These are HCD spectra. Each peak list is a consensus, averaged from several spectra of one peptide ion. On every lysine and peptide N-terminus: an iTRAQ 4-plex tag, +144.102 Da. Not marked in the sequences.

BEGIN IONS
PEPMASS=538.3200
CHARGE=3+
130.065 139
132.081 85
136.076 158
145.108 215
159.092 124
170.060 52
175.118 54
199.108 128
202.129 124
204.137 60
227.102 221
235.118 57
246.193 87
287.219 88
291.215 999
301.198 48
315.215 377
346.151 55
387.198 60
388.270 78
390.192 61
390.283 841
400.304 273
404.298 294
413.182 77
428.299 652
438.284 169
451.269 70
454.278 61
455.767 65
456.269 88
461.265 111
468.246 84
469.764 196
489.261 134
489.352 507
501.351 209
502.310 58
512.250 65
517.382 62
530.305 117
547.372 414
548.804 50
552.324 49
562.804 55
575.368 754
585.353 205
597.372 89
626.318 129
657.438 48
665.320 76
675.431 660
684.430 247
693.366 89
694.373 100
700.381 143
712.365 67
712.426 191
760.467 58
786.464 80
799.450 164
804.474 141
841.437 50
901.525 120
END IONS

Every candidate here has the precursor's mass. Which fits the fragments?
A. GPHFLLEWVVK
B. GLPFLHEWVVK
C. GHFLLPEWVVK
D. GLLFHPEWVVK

D, namely GLLFHPEWVVK. Ion matches (b and y): 8 for A, 9 for B, 11 for C and 14 for D.

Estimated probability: 99%
Fragment matches:
mz,ion
145.108,intact tag
159.092,imm(W)
199.108,PE-CO internal
202.129,b1
227.102,PE internal
235.118,HP internal
287.219,a2
291.215,y1
315.215,b2
390.283,y2
400.304,a3
413.182,PEW internal
428.299,b3
451.269,y6 2+
469.764,b7 2+
489.352,y3
512.250,PEWV internal
547.372,a4
562.804,b8 2+
575.368,b4
675.431,y4
684.430,a5
712.426,b5
786.464,y5-H2O
804.474,y5
901.525,y6